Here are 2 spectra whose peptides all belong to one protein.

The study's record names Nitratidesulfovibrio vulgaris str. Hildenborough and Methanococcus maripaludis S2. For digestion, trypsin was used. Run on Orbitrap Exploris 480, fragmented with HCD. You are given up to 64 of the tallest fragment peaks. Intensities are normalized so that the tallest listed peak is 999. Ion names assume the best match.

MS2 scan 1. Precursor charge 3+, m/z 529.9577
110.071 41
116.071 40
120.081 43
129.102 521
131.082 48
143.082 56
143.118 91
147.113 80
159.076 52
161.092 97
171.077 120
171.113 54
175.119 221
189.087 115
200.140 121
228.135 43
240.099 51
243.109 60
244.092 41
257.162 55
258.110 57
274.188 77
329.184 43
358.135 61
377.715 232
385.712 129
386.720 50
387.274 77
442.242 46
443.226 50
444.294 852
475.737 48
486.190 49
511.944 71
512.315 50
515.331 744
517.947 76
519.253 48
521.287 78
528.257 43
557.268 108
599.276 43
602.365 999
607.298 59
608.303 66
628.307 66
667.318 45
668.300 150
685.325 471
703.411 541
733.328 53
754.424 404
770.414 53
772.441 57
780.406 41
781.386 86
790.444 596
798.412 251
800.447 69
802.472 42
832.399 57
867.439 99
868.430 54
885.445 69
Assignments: y1 at 175.119, y2 at 274.188, y3 at 387.274, y4 at 444.294, y5 at 515.331, y6 at 602.365, y7 at 703.411, y8 at 790.444, b2 at 200.140, b4 at 442.242, b5 at 557.268, b6 at 628.307, b7 at 685.325, b8 at 798.412, b9 at 885.445, b9++ at 443.226, y2-NH3 at 257.162, y8-H2O++ at 386.720, b7-H2O at 667.318, b7-NH3 at 668.300, b8-H2O at 780.406, b8-NH3 at 781.386, b9-H2O at 867.439, b11-H2O++ at 528.257, a8 at 770.414, int(SA-CO) at 131.082, int(GL-CO) at 143.118, int(SA) at 159.076, int(ST-CO) at 161.092, int(ST-H2O) at 171.077, int(GL) at 171.113, int(ST) at 189.087, int(NQ) at 243.109, int(QD) at 244.092, int(AGLS) at 329.184, int(NQD) at 358.135
Top candidate: AKNQDAGLSTSAGLVR
Reliability: confident
Also possible: none found

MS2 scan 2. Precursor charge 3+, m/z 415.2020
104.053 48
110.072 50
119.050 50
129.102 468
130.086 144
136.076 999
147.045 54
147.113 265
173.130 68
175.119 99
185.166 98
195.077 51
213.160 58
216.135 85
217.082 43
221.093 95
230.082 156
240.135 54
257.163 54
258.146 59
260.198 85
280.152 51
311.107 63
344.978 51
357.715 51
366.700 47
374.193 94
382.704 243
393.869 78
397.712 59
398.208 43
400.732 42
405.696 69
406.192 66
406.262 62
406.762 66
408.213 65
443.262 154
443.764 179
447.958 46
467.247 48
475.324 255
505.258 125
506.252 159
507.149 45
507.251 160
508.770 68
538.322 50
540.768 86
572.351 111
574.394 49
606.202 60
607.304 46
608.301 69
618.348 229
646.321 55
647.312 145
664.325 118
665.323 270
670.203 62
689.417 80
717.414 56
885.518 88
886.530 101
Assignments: y1 at 147.113, y2 at 260.198, y4 at 475.324, y5 at 574.394, y6 at 689.417, y8++ at 467.247, y9++ at 540.768, b2 at 311.107, b5 at 670.203, y1-H2O at 129.102, y1-NH3 at 130.086, y7-H2O++ at 400.732, y9-CH4SO++ at 508.770, b5-CH4SO at 606.202, precursor-CH4SO+++ at 393.869, immonium M at 104.053, immonium Y at 136.076
Top candidate: YM(ox)DEDVSKIK
Reliability: confident
Also possible: none found

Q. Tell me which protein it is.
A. Preprotein translocase subunit SecG (MMP1428, Q6LXC4, Methanococcus maripaludis).

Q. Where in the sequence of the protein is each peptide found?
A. AKNQDAGLSTSAGLVR (2-17), YMDEDVSKIK (18-27).

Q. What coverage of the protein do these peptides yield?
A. They account for 26 of the protein's 53 residues (49%).